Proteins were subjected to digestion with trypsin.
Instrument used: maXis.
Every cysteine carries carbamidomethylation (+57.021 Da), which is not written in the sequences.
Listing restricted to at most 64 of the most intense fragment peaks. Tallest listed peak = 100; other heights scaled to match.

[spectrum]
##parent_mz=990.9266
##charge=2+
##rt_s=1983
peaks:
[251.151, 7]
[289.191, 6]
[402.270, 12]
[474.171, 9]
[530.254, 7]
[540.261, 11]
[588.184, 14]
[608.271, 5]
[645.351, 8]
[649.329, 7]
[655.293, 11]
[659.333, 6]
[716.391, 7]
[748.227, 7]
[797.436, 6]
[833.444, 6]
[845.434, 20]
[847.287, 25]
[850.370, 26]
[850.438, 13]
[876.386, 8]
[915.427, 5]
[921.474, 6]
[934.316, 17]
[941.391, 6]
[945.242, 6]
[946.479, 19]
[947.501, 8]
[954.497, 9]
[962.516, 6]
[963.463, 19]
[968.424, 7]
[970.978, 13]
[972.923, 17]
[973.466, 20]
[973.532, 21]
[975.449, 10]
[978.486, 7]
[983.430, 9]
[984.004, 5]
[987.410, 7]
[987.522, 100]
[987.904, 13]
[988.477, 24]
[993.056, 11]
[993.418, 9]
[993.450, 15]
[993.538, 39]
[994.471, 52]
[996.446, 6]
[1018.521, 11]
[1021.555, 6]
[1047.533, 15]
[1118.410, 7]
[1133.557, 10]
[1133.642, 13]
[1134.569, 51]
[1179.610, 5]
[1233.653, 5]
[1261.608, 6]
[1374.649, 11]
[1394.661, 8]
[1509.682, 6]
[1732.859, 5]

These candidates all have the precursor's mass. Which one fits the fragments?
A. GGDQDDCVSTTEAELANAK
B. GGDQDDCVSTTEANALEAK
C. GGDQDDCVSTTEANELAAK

Selected: C, GGDQDDCVSTTEANELAAK. How many b and y ions does each candidate match? 12 for A, 12 for B and 14 for C.

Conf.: high
Identified fragments: y3 = 289.191, y4 = 402.270, b6 = 588.184, y6 = 645.351, y7 = 716.391, b7 = 748.227, y8 = 845.434, b8 = 847.287, y16^2+ = 876.386, b9 = 934.316, y9 = 946.479, y10 = 1047.533, b11-H2O = 1118.410, y11 = 1134.569, y12 = 1233.653